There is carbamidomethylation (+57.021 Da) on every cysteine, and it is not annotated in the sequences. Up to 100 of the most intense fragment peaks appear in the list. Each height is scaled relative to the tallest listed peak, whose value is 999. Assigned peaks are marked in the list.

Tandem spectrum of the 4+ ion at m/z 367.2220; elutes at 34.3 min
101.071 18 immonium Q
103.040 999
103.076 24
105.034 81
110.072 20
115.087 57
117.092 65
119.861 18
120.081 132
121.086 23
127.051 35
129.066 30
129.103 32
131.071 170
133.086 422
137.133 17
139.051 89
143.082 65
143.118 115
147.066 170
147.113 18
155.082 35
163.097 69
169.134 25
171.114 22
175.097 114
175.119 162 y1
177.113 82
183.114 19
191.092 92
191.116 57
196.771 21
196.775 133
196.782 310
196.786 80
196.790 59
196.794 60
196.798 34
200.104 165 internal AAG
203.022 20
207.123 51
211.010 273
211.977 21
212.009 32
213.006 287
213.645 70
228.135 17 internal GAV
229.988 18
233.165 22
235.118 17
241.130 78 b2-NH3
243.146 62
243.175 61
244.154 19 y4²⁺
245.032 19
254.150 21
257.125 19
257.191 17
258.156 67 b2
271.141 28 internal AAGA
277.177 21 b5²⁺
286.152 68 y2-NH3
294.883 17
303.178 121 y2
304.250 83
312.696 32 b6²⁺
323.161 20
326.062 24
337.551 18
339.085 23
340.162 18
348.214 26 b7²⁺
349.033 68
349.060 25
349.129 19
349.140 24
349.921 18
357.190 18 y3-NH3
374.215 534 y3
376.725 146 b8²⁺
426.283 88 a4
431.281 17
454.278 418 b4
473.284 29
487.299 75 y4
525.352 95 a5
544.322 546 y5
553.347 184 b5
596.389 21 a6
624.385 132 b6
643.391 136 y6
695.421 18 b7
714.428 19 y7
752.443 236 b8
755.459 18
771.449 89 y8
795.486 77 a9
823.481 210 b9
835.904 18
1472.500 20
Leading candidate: TRPVVAAGAVGLAQR
Reliability: 99%
PTMs: none
Elemental formula: C63H112N22O18
Calculated mass: 1464.8525 Da
Matched intensity: 42%
Backbone bonds with an ion: 12 of 14
From protein: Medium-chain specific acyl-CoA dehydrogenase, mitochondrial (ACADM, P11310)
Location: 280-294
Neutral mass: 1464.859 Da
Order not shown by the fragments: T1-R2, P3-V4

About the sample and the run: Sample species: Homo sapiens. Sample details: strain: HEK293; material: cells; fraction: 12. Proteins were proteolysed with trypsin. Which fragmentation method? HCD.